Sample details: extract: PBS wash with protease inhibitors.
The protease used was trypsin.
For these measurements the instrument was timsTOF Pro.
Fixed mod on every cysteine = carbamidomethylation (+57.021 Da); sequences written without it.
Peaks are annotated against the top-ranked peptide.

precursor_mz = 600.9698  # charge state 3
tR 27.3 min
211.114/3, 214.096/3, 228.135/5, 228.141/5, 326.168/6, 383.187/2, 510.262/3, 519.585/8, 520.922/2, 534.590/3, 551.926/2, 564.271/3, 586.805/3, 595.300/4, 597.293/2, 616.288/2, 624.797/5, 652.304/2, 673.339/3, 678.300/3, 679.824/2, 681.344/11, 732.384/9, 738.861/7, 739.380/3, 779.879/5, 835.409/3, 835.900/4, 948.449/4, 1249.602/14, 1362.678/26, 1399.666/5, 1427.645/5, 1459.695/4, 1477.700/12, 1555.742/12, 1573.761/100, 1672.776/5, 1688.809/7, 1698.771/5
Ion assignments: 228.135 -> b2, 595.300 -> prec-NH3³⁺, 616.288 -> y10-NH3²⁺, 624.797 -> y10²⁺, 681.344 -> y11²⁺, 732.384 -> y5, 738.861 -> y12²⁺, 835.409 -> y14-H2O²⁺, 835.900 -> y14-NH3²⁺, 948.449 -> y7, 1459.695 -> y12-NH3, 1555.742 -> y13-H2O, 1573.761 -> y13
Suggested sequence: LNPDIGKDTDRENWK - 0.90
Theoretical neutral mass: 1799.8802 Da | Mass error: +4.1 ppm | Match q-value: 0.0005 | Measured neutral mass: 1799.888 Da | Order not fixed by the main ion series: L1-N2, G6-D8, T9-D10, R11-K15